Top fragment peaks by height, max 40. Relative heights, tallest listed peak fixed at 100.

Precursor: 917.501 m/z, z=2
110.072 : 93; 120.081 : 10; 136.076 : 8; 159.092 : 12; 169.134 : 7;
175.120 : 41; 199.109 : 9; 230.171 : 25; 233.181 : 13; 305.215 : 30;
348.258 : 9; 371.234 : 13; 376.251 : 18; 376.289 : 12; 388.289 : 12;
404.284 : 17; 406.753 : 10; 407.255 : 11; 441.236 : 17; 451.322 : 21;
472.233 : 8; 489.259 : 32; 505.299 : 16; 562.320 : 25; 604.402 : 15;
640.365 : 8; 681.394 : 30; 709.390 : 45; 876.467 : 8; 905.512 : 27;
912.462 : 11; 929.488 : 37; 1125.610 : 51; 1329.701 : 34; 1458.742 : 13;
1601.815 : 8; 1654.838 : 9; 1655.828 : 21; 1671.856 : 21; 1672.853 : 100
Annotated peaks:
175.120 y1+
489.259 y3+
929.488 y7+
1125.610 y9+
1329.701 y11+
1458.742 y12+
376.251 b1+
505.299 b2+
562.320 b3+
709.390 b4+
905.512 b6+
472.233 y3-NH3+
912.462 y7-NH3+
348.258 a1+
681.394 a4+
199.109 internal PT
441.236 internal PTIE
120.081 imm(F)
159.092 imm(W)
305.215 tag ion
Ranking:
  (tmtpro)-AEGFPVPTIEWQR 0.99
Formula: C79[13C]7H129N19[15N]2O23; Monoisotopic mass: 1832.9746 Da; Matched intensity: 52%; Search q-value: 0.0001; Source protein: Papilin (Papln, Q9EPX2); Precursor neutral mass: 1832.987 Da

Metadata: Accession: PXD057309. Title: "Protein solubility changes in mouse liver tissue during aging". Source organism: Mus musculus. Recorded for this sample: run type: fraction series; material: liver; fraction: 48. The peptides come from proteins digested with trypsin. Tandem mass spectra were obtained on Orbitrap Exploris 480 by means of HCD fragmentation.